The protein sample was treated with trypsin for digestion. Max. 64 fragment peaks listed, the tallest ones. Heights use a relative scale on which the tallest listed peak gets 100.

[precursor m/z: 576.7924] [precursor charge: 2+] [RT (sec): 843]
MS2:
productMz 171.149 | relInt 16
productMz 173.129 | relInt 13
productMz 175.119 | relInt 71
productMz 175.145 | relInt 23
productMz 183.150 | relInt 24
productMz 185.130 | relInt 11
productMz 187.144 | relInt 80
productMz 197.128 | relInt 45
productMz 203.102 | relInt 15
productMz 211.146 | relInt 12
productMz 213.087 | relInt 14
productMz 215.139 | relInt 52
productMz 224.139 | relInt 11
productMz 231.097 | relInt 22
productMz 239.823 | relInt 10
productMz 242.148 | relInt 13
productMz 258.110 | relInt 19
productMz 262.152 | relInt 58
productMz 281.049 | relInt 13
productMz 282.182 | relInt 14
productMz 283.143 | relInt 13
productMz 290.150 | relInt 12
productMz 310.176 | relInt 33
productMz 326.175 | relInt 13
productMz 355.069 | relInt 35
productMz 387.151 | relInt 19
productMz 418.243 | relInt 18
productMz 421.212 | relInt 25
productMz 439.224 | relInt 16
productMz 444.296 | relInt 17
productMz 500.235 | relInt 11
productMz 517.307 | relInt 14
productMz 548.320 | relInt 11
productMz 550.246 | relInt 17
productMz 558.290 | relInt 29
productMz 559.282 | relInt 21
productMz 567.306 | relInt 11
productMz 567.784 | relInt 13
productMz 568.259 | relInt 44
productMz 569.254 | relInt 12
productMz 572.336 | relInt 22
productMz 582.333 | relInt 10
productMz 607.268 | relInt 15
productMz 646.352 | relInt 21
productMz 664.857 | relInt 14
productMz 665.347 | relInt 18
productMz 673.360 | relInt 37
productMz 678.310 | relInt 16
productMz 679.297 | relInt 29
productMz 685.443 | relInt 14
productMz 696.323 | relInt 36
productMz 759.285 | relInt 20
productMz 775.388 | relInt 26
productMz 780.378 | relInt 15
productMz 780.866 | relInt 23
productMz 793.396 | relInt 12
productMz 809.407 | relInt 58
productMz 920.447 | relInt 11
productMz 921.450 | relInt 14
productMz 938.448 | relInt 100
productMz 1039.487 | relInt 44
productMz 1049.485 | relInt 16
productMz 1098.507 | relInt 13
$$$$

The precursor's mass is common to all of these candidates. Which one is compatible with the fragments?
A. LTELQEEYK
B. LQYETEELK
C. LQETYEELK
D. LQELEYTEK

LTELQEEYK, labeled A. Looking at matched b and y ions, we get 8 for A, 2 for B, 2 for C and 2 for D.

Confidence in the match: 0.99
Interpreted peaks:
310.176 → y2
439.224 → y3
568.259 → y4
696.323 → y5
809.407 → y6
938.448 → y7
1039.487 → y8
215.139 → b2
421.212 → y3-H2O
550.246 → y4-H2O
678.310 → y5-H2O
679.297 → y5-NH3
920.447 → y7-H2O
197.128 → b2-H2O
326.175 → b3-H2O
187.144 → a2
567.784 → precursor-H2O(2+)
203.102 → internal TE-CO
213.087 → internal TE-H2O
231.097 → internal TE
242.148 → internal LQ
258.110 → internal QE
387.151 → internal QEE
500.235 → internal ELQE